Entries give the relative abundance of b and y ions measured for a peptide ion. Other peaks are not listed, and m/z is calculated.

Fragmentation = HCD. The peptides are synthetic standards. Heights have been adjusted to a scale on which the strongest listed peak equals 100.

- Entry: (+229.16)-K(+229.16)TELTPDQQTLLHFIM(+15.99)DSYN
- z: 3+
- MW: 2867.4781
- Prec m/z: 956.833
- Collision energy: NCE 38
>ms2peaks
133.061=27 "y_1+"
294.218=5 "b_1++"
296.124=13 "y_2+"
344.742=5 "b_2++"
409.263=71 "b_3++"
465.805=45 "b_4++"
516.329=77 "b_5++"
587.428=20 "b_1+"
622.369=100 "b_7++"
686.398=54 "b_8++"
688.476=4 "b_2+"
750.427=68 "b_9++"
800.951=88 "b_10++"
817.518=21 "b_3+"
857.493=56 "b_11++"
914.035=48 "b_12++"
930.602=21 "b_4+"
982.565=9 "b_13++"
1031.650=36 "b_5+"
1056.099=4 "b_14++"
1112.641=4 "b_15++"
1243.730=13 "b_7+"
1371.788=4 "b_8+"
1827.063=3 "b_12+"
END

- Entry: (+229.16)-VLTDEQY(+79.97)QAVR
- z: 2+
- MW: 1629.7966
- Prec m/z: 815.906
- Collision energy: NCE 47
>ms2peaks
175.119=100 "y_1+"
274.187=19 "y_2+"
329.239=82 "b_1+"
345.224=16 "y_3+"
442.323=36 "b_2+"
473.283=8 "y_4+"
543.370=15 "b_3+"
658.397=63 "b_4+"
716.313=4 "y_5+"
787.440=25 "b_5+"
844.371=3 "y_6+"
915.498=16 "b_6+"
973.414=5 "y_7+"
1088.441=3 "y_8+"
END

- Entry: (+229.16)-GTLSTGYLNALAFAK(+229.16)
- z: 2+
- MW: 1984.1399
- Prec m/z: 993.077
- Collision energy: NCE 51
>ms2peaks
287.192=65 "b_1+"
376.276=31 "y_1+"
388.239=100 "b_2+"
447.313=16 "y_2+"
501.323=42 "b_3+"
588.355=32 "b_4+"
594.381=6 "y_3+"
665.418=4 "y_4+"
689.403=15 "b_5+"
746.425=39 "b_6+"
909.488=18 "b_7+"
1022.572=4 "b_8+"
1136.615=4 "b_9+"
1207.652=1 "b_10+"
END

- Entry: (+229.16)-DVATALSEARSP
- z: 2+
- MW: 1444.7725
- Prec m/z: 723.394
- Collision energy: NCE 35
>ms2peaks
116.071=8 "y_1+"
203.103=10 "y_2+"
345.197=100 "b_1+"
430.241=34 "y_4+"
444.266=24 "b_2+"
515.303=18 "b_3+"
616.350=10 "b_4+"
622.346=30 "b_10++"
665.862=7 "b_11++"
687.387=25 "b_5+"
800.472=14 "b_6+"
830.437=6 "y_8+"
887.504=11 "b_7+"
931.484=10 "y_9+"
1002.521=12 "y_10+"
1016.546=7 "b_8+"
1087.583=7 "b_9+"
1101.590=20 "y_11+"
END

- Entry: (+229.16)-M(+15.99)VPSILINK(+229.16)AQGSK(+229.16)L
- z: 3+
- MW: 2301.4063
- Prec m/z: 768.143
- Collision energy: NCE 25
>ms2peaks
377.206=39 "b_1+"
476.274=69 "b_2+"
489.360=6 "y_2+"
576.392=4 "y_3+"
595.387=11 "y_7++"
633.413=16 "y_4+"
652.409=25 "y_8++"
708.951=21 "y_9++"
735.960=54 "b_9++"
761.472=17 "y_5+"
765.493=11 "y_10++"
771.478=29 "b_10++"
773.443=10 "b_5+"
832.509=20 "y_6+"
835.507=27 "b_11++"
864.018=6 "b_12++"
886.527=9 "b_6+"
907.534=5 "b_13++"
914.077=100 "y_13++"
963.611=32 "y_14++"
999.611=5 "b_7+"
END

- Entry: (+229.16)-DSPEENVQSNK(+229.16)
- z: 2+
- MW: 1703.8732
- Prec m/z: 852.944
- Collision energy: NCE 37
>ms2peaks
345.197=100 "b_1+"
376.276=44 "y_1+"
432.229=67 "b_2+"
490.319=19 "y_2+"
577.351=59 "y_3+"
637.333=6 "y_9++"
658.325=30 "b_4+"
705.409=54 "y_4+"
787.367=36 "b_5+"
804.478=25 "y_5+"
901.410=70 "b_6+"
918.521=28 "y_6+"
1000.478=38 "b_7+"
1047.563=25 "y_7+"
1128.537=32 "b_8+"
1215.569=12 "b_9+"
1273.659=47 "y_9+"
1329.612=15 "b_10+"
1360.691=32 "y_10+"
END

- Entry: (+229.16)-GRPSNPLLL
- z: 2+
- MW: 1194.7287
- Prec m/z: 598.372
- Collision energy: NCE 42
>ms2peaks
132.102=3 "y_1+"
245.186=6 "y_2+"
314.192=7 "b_4++"
371.214=35 "b_5++"
419.740=100 "b_6++"
443.293=5 "b_2+"
455.323=2 "y_4+"
476.282=45 "b_7++"
532.824=8 "b_8++"
627.378=3 "b_4+"
741.421=16 "b_5+"
838.473=2 "b_6+"
951.557=5 "b_7+"
END

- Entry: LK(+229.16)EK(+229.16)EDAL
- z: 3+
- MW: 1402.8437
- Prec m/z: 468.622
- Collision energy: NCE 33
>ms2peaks
132.102=24 "y_1+"
203.139=15 "y_2+"
236.178=4 "b_2++"
300.700=3 "b_3++"
318.166=1 "y_3+"
471.349=26 "b_2+"
479.328=39 "b_4++"
543.850=41 "b_5++"
600.392=3 "b_3+"
601.363=100 "b_6++"
636.882=37 "b_7++"
645.887=11 "y_7++"
804.466=4 "y_5+"
933.509=3 "y_6+"
END

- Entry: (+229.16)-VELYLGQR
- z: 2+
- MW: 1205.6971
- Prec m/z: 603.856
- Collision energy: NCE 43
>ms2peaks
175.119=91 "y_1+"
303.178=9 "y_2+"
329.239=39 "b_1+"
360.199=16 "y_3+"
458.281=100 "b_2+"
473.283=11 "y_4+"
571.365=75 "b_3+"
636.346=8 "y_5+"
734.429=38 "b_4+"
749.430=15 "y_6+"
847.513=6 "b_5+"
878.473=10 "y_7+"
904.534=4 "b_6+"
END